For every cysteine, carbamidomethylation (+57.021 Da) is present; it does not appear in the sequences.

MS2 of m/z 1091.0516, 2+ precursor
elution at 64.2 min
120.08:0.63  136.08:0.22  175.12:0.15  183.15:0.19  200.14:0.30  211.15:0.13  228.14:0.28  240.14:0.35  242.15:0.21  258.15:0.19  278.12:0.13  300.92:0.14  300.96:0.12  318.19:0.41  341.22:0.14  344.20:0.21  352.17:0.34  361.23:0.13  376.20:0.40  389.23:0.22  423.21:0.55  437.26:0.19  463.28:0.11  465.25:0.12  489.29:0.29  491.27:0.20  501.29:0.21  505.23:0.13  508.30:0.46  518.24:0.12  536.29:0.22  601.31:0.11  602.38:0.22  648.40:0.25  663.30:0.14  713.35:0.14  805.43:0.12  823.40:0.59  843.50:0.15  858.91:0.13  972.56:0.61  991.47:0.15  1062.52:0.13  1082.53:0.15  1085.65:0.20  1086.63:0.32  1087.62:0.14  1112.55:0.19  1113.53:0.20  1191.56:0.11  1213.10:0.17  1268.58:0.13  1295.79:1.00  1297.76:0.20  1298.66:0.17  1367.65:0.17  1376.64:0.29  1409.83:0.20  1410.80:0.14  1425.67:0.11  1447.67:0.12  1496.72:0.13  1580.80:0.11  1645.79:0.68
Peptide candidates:
  LGFFAPTAGQEASQLASHFAM: 90%
PTMs: none
Chemical formula: C99H145N25O29S
Precursor mass error: +24.1 ppm
Share of listed intensity explained: 36%
Bond coverage: 10 of 20
Organism: Carnobacterium maltaromaticum
Annotated peaks: Imm-F at 120.08 | b3 at 318.19 | internal GFF at 352.17 | internal GFFA at 423.21 | b4 at 465.25 | y4 at 505.23 | a5 at 508.30 | b5 at 536.29 | y6 at 663.30 | b8 at 805.43 | y16^2+ at 823.40 | y17^2+ at 858.91 | y9 at 991.47 | y10 at 1062.52 | precursor-17^2+ at 1082.53 | y11 at 1191.56 | y13 at 1376.64 | y14 at 1447.67 | y16 at 1645.79

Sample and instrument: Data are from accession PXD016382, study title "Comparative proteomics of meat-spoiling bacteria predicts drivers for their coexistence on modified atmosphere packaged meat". Experimental condition: material: bacterial cells; medium: meat simulation medium; time: exponential growth phase. The protease used was trypsin. MS2 spectra: HCD, acquired on Q Exactive HF-X.